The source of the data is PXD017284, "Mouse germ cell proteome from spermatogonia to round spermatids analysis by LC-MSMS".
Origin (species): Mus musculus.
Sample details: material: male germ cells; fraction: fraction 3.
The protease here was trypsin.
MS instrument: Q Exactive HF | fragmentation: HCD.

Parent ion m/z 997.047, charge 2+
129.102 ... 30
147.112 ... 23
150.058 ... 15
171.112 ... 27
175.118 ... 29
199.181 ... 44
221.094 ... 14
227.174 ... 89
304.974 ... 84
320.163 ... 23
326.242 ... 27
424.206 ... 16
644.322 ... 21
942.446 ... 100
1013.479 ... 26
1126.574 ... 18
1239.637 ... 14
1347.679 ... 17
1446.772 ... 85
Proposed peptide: KLQAEALLLAPGSGPPSSEK
Confidence: 0.90
Modifications: none | Matched intensity: 33% | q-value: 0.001
Assigned peaks: y1 +K = 147.112 | y6 = 644.322 | y10 = 942.446 | y11 +A = 1013.479 | y12 +L = 1126.574 | y13 +L = 1239.637 | y1-H2O = 129.102